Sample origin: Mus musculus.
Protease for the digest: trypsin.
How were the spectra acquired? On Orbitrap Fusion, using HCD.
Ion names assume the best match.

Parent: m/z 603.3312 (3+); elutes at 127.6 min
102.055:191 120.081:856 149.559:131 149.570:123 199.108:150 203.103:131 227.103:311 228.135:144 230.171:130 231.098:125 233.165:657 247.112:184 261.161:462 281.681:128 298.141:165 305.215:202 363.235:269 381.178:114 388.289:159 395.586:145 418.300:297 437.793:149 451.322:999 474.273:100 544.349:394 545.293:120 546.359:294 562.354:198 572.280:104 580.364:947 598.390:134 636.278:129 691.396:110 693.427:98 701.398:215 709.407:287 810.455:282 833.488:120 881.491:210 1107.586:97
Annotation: y1 +K(tmtpro) at 451.322; y2 +E at 580.364; y3 +E at 709.407; y4 +T at 810.455; y5 +A at 881.491; y7 +PE at 1107.586; b2 +IF at 261.161; b5 +VGG at 474.273; b7 +LN at 701.398; y2-H2O at 562.354; y2-H2O²⁺ at 281.681; y3-H2O at 691.396; y7-H2O²⁺ at 545.293; a2 at 233.165; PE-CO internal at 199.108; TE-CO internal at 203.103; PE internal at 227.103; LN internal at 228.135; TE internal at 231.098; PEA internal at 298.141; Imm-E at 102.055; Imm-F at 120.081; intact tag at 305.215
Top hit: IFVGGLNPEATEEK(tmtpro)
Certainty: 0.99
Modified residues: a TMTpro tag on K14
Molecular formula: C75[13C]7H131N17[15N]2O26
Monoisotopic mass: 1806.9688 Da
Precursor error: +1.6 ppm
Intensity explained: 70%
Bond coverage: 8 of 13
From protein: Heterogeneous nuclear ribonucleoprotein A/B (Hnrnpab, Q99020)
Organism: Mus musculus
Neutral mass: 1806.972 Da